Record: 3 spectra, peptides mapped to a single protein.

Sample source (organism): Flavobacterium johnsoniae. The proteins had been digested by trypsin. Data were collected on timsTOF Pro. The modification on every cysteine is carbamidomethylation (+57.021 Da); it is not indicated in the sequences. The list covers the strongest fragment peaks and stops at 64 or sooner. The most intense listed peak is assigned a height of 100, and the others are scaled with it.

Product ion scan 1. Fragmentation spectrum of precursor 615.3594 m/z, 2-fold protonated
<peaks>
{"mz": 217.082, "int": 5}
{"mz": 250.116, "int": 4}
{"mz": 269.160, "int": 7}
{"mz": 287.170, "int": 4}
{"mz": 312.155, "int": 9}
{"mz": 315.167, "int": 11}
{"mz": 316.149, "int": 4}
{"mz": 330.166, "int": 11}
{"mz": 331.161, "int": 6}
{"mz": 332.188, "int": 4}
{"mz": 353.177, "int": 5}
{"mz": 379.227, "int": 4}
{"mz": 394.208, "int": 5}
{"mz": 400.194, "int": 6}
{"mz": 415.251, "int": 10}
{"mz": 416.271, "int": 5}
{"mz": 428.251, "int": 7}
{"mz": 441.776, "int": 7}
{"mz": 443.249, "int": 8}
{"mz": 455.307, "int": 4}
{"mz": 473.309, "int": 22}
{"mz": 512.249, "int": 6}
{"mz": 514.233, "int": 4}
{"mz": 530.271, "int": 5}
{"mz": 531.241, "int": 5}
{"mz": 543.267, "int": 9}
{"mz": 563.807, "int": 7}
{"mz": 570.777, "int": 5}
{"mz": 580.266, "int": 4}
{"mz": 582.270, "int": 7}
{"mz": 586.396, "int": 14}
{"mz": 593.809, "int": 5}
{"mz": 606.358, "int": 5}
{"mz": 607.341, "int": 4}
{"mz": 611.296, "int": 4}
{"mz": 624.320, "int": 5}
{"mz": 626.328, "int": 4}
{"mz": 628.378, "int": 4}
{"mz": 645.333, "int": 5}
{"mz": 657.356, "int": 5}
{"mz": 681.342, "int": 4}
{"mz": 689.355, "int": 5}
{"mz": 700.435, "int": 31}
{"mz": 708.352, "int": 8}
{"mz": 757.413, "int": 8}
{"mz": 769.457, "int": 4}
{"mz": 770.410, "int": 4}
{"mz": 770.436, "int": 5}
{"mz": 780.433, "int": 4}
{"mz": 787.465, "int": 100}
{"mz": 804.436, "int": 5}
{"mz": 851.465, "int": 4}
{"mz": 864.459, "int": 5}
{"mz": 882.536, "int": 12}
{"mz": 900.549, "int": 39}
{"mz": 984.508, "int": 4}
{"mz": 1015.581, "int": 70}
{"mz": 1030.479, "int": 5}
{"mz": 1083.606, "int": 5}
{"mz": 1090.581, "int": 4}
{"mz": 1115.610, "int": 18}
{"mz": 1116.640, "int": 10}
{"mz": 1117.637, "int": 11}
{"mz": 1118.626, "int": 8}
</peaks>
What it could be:
* LTDISNIINVK (prob. 0.99)
Peak assignments: y4 (473.309) | y5 (586.396) | y6 (700.435) | y7 (787.465) | y8 (900.549) | y9 (1015.581) | y10 (1116.640) | b3 (330.166) | b4 (443.249) | b7 (757.413) | b10 (1083.606) | y7-H2O (769.457) | y7-NH3 (770.436) | y8-H2O (882.536) | y8-H2O++ (441.776) | b3-H2O (312.155) | precursor-H2O++ (606.358) | internal-TD (217.082) | internal-ISN (315.167) | internal-DIS (316.149) | internal-ISNI (428.251) | y10 13C (1117.637)

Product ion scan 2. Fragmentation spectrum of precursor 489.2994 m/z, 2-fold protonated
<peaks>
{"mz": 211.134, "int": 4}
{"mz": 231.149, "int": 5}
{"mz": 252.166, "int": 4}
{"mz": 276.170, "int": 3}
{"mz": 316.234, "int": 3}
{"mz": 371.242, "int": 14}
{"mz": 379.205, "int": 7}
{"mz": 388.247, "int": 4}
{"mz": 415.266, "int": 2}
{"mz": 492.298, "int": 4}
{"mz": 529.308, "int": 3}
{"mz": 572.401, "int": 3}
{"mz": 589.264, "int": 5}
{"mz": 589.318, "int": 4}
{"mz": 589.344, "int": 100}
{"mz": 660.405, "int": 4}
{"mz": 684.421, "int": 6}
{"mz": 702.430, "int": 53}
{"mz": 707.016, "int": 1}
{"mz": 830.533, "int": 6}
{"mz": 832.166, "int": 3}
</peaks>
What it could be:
* FKLPLGFR (prob. 0.99)
Peak assignments: y3 (379.205) | y4 (492.298) | y5 (589.344) | y6 (702.430) | y7 (830.533) | b2 (276.170) | b3-H2O (371.242)

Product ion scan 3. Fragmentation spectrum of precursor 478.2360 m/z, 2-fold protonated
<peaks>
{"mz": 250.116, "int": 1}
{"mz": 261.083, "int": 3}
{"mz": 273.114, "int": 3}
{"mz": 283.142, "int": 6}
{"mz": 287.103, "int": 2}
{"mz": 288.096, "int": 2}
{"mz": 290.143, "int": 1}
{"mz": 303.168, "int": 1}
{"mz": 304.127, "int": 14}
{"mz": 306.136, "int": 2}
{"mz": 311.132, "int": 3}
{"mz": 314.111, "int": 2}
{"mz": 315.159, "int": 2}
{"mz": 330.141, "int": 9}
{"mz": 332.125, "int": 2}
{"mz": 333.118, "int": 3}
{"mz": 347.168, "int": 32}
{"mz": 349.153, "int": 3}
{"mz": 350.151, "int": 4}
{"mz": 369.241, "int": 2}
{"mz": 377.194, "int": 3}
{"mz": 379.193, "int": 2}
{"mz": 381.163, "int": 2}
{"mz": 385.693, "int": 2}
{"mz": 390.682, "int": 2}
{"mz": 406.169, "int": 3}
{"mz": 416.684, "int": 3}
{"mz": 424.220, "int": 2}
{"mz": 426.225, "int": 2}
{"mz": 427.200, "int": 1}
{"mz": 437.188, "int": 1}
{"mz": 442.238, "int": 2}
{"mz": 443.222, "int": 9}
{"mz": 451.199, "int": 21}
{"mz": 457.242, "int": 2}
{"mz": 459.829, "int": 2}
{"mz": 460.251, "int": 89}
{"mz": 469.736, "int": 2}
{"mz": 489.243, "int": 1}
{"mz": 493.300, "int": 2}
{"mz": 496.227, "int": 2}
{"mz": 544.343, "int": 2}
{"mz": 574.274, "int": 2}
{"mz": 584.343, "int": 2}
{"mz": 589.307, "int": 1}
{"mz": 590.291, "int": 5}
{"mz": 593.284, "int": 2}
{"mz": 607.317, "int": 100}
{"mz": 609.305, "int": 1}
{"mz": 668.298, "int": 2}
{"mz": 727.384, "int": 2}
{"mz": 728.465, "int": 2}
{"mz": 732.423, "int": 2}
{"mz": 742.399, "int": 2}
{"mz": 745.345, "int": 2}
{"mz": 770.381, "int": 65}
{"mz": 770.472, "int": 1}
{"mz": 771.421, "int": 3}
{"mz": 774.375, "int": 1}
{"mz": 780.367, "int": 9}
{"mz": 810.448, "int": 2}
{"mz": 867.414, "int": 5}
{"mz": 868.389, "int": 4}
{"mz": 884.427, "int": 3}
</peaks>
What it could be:
* ANYFLGDR (prob. 0.99)
Peak assignments: y2 (290.143) | y3 (347.168) | y4 (460.251) | y5 (607.317) | y6 (770.381) | y6++ (385.693) | y7 (884.427) | b3 (349.153) | b4 (496.227) | b5 (609.305) | y2-NH3 (273.114) | y3-NH3 (330.141) | y4-H2O (442.238) | y4-NH3 (443.222) | y5-H2O (589.307) | y5-NH3 (590.291) | y7-NH3 (867.414) | b3-NH3 (332.125) | internal-YFL (424.220)

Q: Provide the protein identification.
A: DUF3570 domain-containing protein (SAMN05444388_12510, A0A1M5W928).

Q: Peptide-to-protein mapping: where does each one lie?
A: LTDISNIINVK (62-72), FKLPLGFR (254-261), ANYFLGDR (262-269).

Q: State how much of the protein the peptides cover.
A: Coverage: 27 of 392 residues, 7%.